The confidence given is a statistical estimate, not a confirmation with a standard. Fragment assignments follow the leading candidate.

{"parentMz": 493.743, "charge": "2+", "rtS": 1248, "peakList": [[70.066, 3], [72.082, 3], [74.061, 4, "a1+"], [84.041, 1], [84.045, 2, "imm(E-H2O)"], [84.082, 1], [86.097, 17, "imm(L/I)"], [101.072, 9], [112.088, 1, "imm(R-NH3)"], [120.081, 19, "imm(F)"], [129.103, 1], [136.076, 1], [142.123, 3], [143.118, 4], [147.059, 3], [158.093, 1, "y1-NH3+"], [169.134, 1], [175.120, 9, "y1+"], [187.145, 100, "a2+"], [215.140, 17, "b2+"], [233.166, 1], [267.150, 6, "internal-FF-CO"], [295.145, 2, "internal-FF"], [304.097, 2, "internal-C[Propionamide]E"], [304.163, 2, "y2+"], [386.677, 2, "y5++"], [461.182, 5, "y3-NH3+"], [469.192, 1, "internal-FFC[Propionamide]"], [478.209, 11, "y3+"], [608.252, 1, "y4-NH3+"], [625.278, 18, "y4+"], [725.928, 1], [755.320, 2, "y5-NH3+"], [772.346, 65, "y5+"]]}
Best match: TIFFC[Propionamide]ER
Certainty: 90%
Competing matches: n/a
Modified residues: propionamide on C5 | Molecular formula: C45H67N11O12S | Bonds covered: 5 of 6 | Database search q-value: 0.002 | From protein: Cadherin-1 (CDH1, P12830) | Organism: Homo sapiens | Order not fixed by the main ion series: T1-I2

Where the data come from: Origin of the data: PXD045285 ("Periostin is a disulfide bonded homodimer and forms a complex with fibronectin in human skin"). Sample organism: Homo sapiens. Sample details: material: pulmonary fibroblasts; fraction: gel band 7; extract: silver-stained gel band, in-gel tryptic digest. Proteolysis was carried out with trypsin. The mass spectrometer used was Orbitrap Eclipse, with HCD as the fragmentation method.